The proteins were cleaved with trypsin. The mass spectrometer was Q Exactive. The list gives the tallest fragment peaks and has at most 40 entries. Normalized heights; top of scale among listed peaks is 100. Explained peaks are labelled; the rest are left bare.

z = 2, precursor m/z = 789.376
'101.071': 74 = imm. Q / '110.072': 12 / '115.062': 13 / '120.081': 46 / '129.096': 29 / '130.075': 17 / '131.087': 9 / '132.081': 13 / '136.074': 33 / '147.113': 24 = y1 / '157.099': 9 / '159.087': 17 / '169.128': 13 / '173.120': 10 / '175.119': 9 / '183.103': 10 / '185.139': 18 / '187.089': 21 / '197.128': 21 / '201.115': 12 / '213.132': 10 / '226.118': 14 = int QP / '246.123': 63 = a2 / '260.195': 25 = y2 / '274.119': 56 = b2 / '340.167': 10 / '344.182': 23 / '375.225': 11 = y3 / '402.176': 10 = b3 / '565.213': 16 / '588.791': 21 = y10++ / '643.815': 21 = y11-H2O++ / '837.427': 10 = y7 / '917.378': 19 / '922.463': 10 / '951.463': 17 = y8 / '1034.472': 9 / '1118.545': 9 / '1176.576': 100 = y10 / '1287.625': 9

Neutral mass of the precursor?
The value is 1576.737 Da, the product of (m/z − 1.00728) and 2.

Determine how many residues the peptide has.
It has 13 residues.

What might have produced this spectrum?
SWQPQNC[Methylthio]TLVDLK
ID confidence: high, 99%